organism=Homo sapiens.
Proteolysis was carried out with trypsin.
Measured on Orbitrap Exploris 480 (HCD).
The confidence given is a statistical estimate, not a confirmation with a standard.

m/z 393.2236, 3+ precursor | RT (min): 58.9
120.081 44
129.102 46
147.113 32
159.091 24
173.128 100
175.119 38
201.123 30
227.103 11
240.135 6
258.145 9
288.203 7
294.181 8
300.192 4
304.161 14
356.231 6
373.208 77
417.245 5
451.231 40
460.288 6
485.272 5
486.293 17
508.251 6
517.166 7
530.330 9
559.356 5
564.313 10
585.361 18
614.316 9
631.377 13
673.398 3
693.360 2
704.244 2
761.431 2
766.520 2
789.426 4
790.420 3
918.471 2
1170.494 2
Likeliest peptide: KTIGVDFLER, probability 90%
Modifications: none
Molecular formula: C53H88N14O16
Calculated mass: 1176.6503 Da
Mass error: -1.1 ppm
Bonds covered: 4 of 9
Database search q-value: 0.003
Protein match: Ras-related protein Rab-23 (RAB23, Q9ULC3)
Protein positions: 40-49
Residues the ladder does not order: K1-D6
Labelled peaks: 120.081 (imm. F), 175.119 (y1), 304.161 (y2), 417.245 (y3), 564.313 (y4)